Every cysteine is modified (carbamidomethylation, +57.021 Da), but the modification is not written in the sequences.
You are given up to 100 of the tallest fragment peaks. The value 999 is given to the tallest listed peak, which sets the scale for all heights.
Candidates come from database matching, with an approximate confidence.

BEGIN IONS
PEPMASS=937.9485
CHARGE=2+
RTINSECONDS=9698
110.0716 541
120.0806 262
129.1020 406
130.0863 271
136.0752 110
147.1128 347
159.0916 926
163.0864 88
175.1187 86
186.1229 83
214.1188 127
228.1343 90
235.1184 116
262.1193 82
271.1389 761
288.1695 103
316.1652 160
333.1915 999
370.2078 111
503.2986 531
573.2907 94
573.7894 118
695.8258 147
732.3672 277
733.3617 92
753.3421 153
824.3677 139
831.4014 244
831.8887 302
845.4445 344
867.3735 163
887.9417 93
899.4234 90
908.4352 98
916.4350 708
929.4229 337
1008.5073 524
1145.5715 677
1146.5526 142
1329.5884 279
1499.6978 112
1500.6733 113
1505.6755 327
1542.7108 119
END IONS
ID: [Carbamyl]-GIGVDNMHYLNDGLWK
Assignment confidence: 0.80
Precursor neutral mass: 1873.882 Da
Identified fragments: y2 333.1915; W immonium 159.0916; b3 271.1389; y9 1145.5715; H immonium 110.0716; y4 503.2986; y8 1008.5073; y1-H2O 129.1020; y1 147.1128; y7 845.4445; prec-NH3^2 929.4229; y12 1505.6755; y6 732.3672; y1-NH3 130.0863; y14^2 831.4014; b8 867.3735; y2-NH3 316.1652; y12^2 753.3421; y11^2 695.8258; b2 214.1188; b14 1542.7108; y9^2 iso1 573.7894; b4 370.2078; Y immonium 136.0752; y9^2 573.2907; y15^2 887.9417; LN internal 228.1343; a2 186.1229

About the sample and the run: Digestion protease: trypsin. Instrument = Q Exactive.